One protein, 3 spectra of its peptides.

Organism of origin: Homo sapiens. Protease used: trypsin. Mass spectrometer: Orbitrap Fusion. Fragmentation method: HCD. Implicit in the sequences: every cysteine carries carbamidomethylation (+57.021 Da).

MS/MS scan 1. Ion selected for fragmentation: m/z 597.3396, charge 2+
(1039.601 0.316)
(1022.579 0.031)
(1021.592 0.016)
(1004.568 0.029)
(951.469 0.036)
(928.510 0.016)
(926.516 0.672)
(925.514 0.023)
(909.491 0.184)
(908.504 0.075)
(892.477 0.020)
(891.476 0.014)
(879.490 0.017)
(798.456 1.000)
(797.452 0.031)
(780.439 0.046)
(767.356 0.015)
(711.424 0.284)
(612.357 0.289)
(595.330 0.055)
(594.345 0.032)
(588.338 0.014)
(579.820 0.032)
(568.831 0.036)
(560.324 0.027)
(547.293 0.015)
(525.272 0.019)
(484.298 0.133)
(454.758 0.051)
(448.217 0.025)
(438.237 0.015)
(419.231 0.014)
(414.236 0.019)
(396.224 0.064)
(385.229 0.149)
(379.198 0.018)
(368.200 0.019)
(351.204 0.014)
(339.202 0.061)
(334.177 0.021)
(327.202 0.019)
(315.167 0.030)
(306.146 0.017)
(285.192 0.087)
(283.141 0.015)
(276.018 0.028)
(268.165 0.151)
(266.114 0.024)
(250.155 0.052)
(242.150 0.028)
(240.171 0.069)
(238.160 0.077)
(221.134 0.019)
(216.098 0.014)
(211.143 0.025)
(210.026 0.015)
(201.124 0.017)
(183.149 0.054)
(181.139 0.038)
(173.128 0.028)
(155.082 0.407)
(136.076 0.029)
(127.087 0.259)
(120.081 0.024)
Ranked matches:
- GPLQSVQVFGR(+6.02) (0.99)
Labelled peaks:
(1039.601 0.316) y9
(1022.579 0.031) y9-NH3
(1021.592 0.016) y9-H2O
(1004.568 0.029) ?
(951.469 0.036) ?
(928.510 0.016) ?
(926.516 0.672) y8
(925.514 0.023) ?
(909.491 0.184) y8-NH3
(908.504 0.075) y8-H2O
(892.477 0.020) ?
(891.476 0.014) ?
(879.490 0.017) ?
(798.456 1.000) y7
(797.452 0.031) ?
(780.439 0.046) y7-H2O
(767.356 0.015) ?
(711.424 0.284) y6
(612.357 0.289) y5
(595.330 0.055) y5-NH3
(594.345 0.032) ?
(588.338 0.014) precursor-H2O 2+
(579.820 0.032) ?
(568.831 0.036) y10 2+
(560.324 0.027) ?
(547.293 0.015) ?
(525.272 0.019) ?
(484.298 0.133) y4
(454.758 0.051) y8-H2O 2+
(448.217 0.025) ?
(438.237 0.015) ?
(419.231 0.014) ?
(414.236 0.019) internal-SVQV
(396.224 0.064) b4
(385.229 0.149) y3
(379.198 0.018) b4-NH3
(368.200 0.019) y3-NH3
(351.204 0.014) ?
(339.202 0.061) internal-PLQ
(334.177 0.021) ?
(327.202 0.019) internal-VQV
(315.167 0.030) internal-QSV
(306.146 0.017) ?
(285.192 0.087) ?
(283.141 0.015) ?
(276.018 0.028) ?
(268.165 0.151) b3
(266.114 0.024) ?
(250.155 0.052) b3-H2O
(242.150 0.028) internal-LQ
(240.171 0.069) a3
(238.160 0.077) y2
(221.134 0.019) y2-NH3
(216.098 0.014) internal-QS
(211.143 0.025) internal-PL
(210.026 0.015) ?
(201.124 0.017) ?
(183.149 0.054) internal-PL-CO
(181.139 0.038) y1
(173.128 0.028) ?
(155.082 0.407) b2
(136.076 0.029) ?
(127.087 0.259) a2
(120.081 0.024) imm. F

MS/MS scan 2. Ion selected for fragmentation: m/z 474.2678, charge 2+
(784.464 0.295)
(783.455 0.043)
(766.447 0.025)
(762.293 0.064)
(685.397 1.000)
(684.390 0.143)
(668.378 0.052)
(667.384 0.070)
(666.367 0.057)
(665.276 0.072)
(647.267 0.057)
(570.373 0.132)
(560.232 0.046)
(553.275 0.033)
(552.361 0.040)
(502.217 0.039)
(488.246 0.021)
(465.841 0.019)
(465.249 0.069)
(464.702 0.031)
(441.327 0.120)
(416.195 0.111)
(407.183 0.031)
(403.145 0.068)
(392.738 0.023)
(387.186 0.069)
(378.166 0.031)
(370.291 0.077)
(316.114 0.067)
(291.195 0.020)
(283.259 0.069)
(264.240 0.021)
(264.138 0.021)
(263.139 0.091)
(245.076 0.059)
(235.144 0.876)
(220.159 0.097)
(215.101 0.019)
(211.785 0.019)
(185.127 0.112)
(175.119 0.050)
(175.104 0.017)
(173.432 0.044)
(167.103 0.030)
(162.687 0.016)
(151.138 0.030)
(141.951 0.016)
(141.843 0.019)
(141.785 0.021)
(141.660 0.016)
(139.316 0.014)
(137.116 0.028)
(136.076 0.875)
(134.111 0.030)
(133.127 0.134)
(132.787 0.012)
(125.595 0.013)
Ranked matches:
- YVDEASK(+4.03)K(+4.03) (0.99)
Labelled peaks:
(784.464 0.295) y7
(783.455 0.043) ?
(766.447 0.025) y7-H2O
(762.293 0.064) ?
(685.397 1.000) y6
(684.390 0.143) ?
(668.378 0.052) y6-NH3
(667.384 0.070) y6-H2O
(666.367 0.057) ?
(665.276 0.072) b6
(647.267 0.057) b6-H2O
(570.373 0.132) y5
(560.232 0.046) b5-H2O
(553.275 0.033) ?
(552.361 0.040) y5-H2O
(502.217 0.039) ?
(488.246 0.021) ?
(465.841 0.019) ?
(465.249 0.069) ?
(464.702 0.031) ?
(441.327 0.120) y4
(416.195 0.111) ?
(407.183 0.031) ?
(403.145 0.068) internal-DEAS
(392.738 0.023) y7 2+
(387.186 0.069) ?
(378.166 0.031) b3
(370.291 0.077) y3
(316.114 0.067) internal-DEA
(291.195 0.020) internal-ASK(+4.03)
(283.259 0.069) y2
(264.240 0.021) ?
(264.138 0.021) ?
(263.139 0.091) b2
(245.076 0.059) internal-DE
(235.144 0.876) a2
(220.159 0.097) internal-SK(+4.03)
(215.101 0.019) internal-VD
(211.785 0.019) ?
(185.127 0.112) ?
(175.119 0.050) ?
(175.104 0.017) ?
(173.432 0.044) ?
(167.103 0.030) ?
(162.687 0.016) ?
(151.138 0.030) y1
(141.951 0.016) ?
(141.843 0.019) ?
(141.785 0.021) ?
(141.660 0.016) ?
(139.316 0.014) ?
(137.116 0.028) ?
(136.076 0.875) imm. Y
(134.111 0.030) y1-NH3
(133.127 0.134) y1-H2O
(132.787 0.012) ?
(125.595 0.013) ?

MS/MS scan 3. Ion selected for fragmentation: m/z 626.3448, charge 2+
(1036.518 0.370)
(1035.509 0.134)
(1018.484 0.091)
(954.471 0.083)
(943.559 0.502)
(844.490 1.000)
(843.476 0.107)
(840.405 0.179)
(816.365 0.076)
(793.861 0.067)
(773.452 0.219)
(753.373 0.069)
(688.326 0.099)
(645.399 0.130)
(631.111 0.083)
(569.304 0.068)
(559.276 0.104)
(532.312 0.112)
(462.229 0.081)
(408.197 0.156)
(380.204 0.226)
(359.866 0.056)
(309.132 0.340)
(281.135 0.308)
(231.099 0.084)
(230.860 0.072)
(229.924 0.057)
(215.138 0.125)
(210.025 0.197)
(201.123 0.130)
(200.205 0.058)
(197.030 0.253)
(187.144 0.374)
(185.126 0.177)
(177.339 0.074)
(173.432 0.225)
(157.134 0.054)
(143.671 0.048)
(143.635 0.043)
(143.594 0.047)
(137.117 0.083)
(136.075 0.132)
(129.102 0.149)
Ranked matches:
- GGGHVAQIYAIR(+10.01) (0.99)
Labelled peaks:
(1036.518 0.370) ?
(1035.509 0.134) ?
(1018.484 0.091) ?
(954.471 0.083) b10
(943.559 0.502) y8
(844.490 1.000) y7
(843.476 0.107) ?
(840.405 0.179) ?
(816.365 0.076) ?
(793.861 0.067) ?
(773.452 0.219) y6
(753.373 0.069) ?
(688.326 0.099) ?
(645.399 0.130) y5
(631.111 0.083) ?
(569.304 0.068) ?
(559.276 0.104) ?
(532.312 0.112) y4
(462.229 0.081) ?
(408.197 0.156) b5
(380.204 0.226) a5
(359.866 0.056) ?
(309.132 0.340) b4
(281.135 0.308) a4
(231.099 0.084) ?
(230.860 0.072) ?
(229.924 0.057) ?
(215.138 0.125) ?
(210.025 0.197) ?
(201.123 0.130) ?
(200.205 0.058) ?
(197.030 0.253) ?
(187.144 0.374) ?
(185.126 0.177) y1
(177.339 0.074) ?
(173.432 0.225) ?
(157.134 0.054) ?
(143.671 0.048) ?
(143.635 0.043) ?
(143.594 0.047) ?
(137.117 0.083) ?
(136.075 0.132) imm. Y
(129.102 0.149) ?

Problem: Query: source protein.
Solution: Small ribosomal subunit protein uS9 (RPS16, P62249).

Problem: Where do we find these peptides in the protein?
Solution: GPLQSVQVFGR (5-15), GGGHVAQIYAIR (74-85), YVDEASKK (99-106).

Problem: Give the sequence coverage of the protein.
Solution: 31 of 146 residues covered (21%).